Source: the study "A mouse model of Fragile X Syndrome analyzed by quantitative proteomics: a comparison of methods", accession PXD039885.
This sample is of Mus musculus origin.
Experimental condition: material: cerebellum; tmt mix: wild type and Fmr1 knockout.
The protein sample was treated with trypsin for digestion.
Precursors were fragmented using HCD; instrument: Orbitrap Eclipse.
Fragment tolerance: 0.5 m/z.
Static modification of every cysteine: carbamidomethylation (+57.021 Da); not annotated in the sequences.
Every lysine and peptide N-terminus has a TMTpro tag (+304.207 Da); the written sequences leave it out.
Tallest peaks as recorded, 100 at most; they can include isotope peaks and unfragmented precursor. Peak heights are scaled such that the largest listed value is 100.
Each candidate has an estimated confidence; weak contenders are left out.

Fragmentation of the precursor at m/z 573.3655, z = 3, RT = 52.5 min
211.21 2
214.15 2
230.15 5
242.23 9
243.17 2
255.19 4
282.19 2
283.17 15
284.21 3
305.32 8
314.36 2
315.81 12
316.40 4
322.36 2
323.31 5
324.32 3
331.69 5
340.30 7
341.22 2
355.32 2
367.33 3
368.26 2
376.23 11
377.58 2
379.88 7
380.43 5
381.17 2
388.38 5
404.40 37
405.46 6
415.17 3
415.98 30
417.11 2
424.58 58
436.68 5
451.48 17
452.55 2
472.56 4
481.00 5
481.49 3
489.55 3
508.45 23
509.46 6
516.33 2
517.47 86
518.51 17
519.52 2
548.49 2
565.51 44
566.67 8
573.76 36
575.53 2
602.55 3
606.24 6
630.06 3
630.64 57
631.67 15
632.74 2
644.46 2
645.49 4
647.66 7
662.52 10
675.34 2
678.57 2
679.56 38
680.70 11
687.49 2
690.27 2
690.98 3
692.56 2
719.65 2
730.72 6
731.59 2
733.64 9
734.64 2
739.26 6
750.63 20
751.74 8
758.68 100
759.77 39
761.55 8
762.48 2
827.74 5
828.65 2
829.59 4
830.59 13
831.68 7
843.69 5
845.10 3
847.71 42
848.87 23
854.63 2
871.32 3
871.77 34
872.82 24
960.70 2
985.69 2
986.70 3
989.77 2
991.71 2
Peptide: VIIQLPANGGK
Estimated probability: 99%
Chemical formula: C66[13C]14H138N16[15N]4O20; Theoretical neutral mass: 1717.0747 Da; Precursor mass error: -0.0 ppm; Share of listed intensity explained: 70%; Protein: Thrombospondin type-1 domain-containing protein 7A (Thsd7a, Q69ZU6); Organism: Mus musculus; Precursor neutral mass: 1717.075 Da; Order not fixed by the main ion series: none
Peak identities:
- 404.40: b1
- 405.46: b1 isotope
- 424.58: y6^2
- 451.48: y1
- 452.55: y1 isotope
- 481.00: y7^2
- 489.55: a2
- 508.45: y2
- 509.46: y2 isotope
- 517.47: b2
- 518.51: b2 isotope
- 565.51: y3
- 566.67: y3 isotope
- 602.55: a3
- 630.64: b3
- 631.67: b3 isotope
- 662.52: y4-NH3
- 679.56: y4
- 680.70: y4 isotope
- 750.63: y5
- 751.74: y5 isotope
- 758.68: b4
- 759.77: b4 isotope
- 830.59: y6-NH3
- 831.68: y6-NH3 isotope
- 847.71: y6
- 848.87: y6 isotope
- 871.77: b5
- 872.82: b5 isotope
- 960.70: y7